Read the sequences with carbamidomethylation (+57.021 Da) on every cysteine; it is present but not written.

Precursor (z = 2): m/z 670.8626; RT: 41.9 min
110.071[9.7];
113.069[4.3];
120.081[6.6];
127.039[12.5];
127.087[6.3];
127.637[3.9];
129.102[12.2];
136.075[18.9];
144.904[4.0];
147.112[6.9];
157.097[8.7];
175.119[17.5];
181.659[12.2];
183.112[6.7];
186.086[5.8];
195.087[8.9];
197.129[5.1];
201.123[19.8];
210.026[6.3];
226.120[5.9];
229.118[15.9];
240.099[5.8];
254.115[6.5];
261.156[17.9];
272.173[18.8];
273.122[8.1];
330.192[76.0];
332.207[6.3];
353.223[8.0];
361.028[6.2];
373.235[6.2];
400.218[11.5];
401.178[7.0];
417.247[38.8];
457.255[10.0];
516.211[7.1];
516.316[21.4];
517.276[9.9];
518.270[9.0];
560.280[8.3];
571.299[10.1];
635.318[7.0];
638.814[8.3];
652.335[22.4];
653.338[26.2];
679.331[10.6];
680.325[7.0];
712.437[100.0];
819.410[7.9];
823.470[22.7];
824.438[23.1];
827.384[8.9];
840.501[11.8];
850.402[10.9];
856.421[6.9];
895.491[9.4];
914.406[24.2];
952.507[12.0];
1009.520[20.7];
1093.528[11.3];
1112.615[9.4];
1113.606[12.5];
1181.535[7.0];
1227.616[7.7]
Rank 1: IDSGQQPVVGVNK
Reliability: near certain
Mods: none | Formula: C57H97N17O20 | Precursor mass error: +0.8 ppm | Explained intensity: 35% | Bonds covered: 8 of 12 | Protein match: Probable methylmalonyl-CoA mutase large subunit (mutB, P9WJK5) | Species: Mycobacterium tuberculosis | Precursor neutral mass: 1339.711 Da
Explained peaks: y1-H2O at 129.10, y1 at 147.11, a2 at 201.12, b2 at 229.12, y2 at 261.16, internal SGQ at 273.12, y4-NH3 at 400.22, internal SGQQ at 401.18, y4 at 417.25, y5 at 516.32, y7 at 712.44, y8-NH3 at 823.47, y8 at 840.50, y11 at 1112.62, y12 at 1227.62

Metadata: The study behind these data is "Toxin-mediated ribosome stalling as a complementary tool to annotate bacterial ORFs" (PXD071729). The sample comes from Mycobacterium tuberculosis H37Rv. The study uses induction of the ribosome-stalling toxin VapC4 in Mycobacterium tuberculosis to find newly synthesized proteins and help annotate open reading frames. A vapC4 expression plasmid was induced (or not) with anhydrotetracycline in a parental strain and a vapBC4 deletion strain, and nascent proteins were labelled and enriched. The digesting enzyme was trypsin. The data come from Orbitrap Eclipse.